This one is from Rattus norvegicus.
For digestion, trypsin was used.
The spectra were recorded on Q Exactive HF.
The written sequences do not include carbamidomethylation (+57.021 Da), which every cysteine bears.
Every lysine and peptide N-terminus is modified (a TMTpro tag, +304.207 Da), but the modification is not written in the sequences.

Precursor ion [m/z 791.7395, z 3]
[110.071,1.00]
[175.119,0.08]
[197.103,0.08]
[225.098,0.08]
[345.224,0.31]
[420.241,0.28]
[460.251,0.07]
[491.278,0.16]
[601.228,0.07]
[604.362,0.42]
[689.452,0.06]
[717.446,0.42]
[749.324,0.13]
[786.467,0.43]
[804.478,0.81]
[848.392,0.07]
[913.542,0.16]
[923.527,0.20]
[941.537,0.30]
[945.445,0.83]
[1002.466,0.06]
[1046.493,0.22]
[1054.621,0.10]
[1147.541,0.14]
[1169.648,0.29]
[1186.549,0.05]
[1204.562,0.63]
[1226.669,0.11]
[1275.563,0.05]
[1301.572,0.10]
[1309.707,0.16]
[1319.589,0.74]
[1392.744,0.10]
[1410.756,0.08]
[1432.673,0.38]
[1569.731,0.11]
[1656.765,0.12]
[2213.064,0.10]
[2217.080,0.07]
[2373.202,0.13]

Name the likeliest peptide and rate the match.
N[+0.9840]ALISHLDGTTPVCEDIGR, 99%

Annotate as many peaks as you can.
110.07 (Imm-H), 175.12 (y1), 197.10 (int(SH-CO)), 225.10 (int(SH)), 345.22 (y3), 420.24 (b1), 460.25 (y4), 491.28 (b2), 601.23 (int(PVCED)), 604.36 (b3), 689.45 (a4), 717.45 (b4), 749.32 (y6), 786.47 (b5-H2O), 804.48 (b5), 848.39 (y7), 913.54 (a6), 923.53 (b6-H2O), 941.54 (b6), 945.45 (y8), 1046.49 (y9), 1054.62 (b7), 1147.54 (y10), 1169.65 (b8), 1186.55 (y11-H2O), 1204.56 (y11), 1226.67 (b9), 1301.57 (y12-H2O), 1309.71 (b10-H2O), 1319.59 (y12), 1410.76 (b11-H2O), 1432.67 (y13), 1569.73 (y14), 1656.77 (y15), 2373.20 (prec)

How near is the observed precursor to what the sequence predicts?
The calculated m/z comes out at 791.7395, for an error of 0.0 ppm.

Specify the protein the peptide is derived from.
Cytochrome b-c1 complex subunit 1, mitochondrial (Uqcrc1, Q68FY0), residues 397 to 415.

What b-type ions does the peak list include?
b1, b2, b3, b4, b5, b6, b7, b8 and b9.